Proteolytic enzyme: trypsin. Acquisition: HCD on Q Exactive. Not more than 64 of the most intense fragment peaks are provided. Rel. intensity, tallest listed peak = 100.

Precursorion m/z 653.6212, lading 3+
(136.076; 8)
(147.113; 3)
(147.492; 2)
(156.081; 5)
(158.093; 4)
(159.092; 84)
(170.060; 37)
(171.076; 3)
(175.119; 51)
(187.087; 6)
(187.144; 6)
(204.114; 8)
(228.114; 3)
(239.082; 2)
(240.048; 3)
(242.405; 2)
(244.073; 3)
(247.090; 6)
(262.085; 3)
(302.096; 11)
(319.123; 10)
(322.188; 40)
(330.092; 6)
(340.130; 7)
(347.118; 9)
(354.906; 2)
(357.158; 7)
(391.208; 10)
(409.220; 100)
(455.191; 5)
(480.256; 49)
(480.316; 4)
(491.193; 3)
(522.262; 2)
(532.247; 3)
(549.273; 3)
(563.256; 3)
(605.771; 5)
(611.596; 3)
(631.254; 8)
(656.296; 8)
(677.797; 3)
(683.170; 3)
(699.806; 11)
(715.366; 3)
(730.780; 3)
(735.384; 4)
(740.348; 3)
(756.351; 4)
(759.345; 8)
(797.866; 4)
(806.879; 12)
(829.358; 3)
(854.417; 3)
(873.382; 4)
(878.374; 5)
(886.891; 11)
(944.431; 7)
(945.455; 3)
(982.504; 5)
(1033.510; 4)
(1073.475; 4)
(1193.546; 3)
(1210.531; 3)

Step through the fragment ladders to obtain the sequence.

Precursor m/z = 653.6212, charge = 3+, neutral mass = 1957.842 Da.

y ions in order from the C-terminus, measured from water plus a proton (19.018):
y1 175.119: +156.101 = R
y2 322.188: +147.069 = F
y3 409.220: +87.032 = S
y4 480.256: +71.036 = A
y5 631.254: +150.998 = C(+47.98)
y6 759.345: +128.091 = K
y7 873.382: +114.037 = N
y8 944.431: +71.049 = A
y9 1073.475: +129.044 = E
y10 1210.531: +137.056 = H
Taking the last y ion from MH+ leaves 748.32 = a gap, not read here

What the steps support is (748.32 Da)HEANKC[Trioxidation]ASFR; they leave the rest open.

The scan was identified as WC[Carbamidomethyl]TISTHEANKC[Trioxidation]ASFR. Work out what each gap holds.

748.32 = WC[Carbamidomethyl]TIST (calculated 748.321)
Its calculated mass is 1957.841 Da, and the precursor gives 1957.842.

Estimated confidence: good
Peak assignments: {"175.119": "y1", "322.188": "y2", "409.220": "y3", "480.256": "y4", "631.254": "y5", "759.345": "y6", "873.382": "y7", "944.431": "y8", "1073.475": "y9", "1210.531": "y10", "605.771": "y10++", "656.296": "y11++", "699.806": "y12++", "756.351": "y13++", "806.879": "y14++", "886.891": "y15++", "347.118": "b2", "158.093": "y1-NH3", "391.208": "y3-H2O", "797.866": "y14-H2O++", "878.374": "y15-NH3++", "319.123": "a2", "244.073": "int C[Carbamidomethyl]T-H2O", "262.085": "int C[Carbamidomethyl]T", "455.191": "int STHE", "159.092": "immonium W"}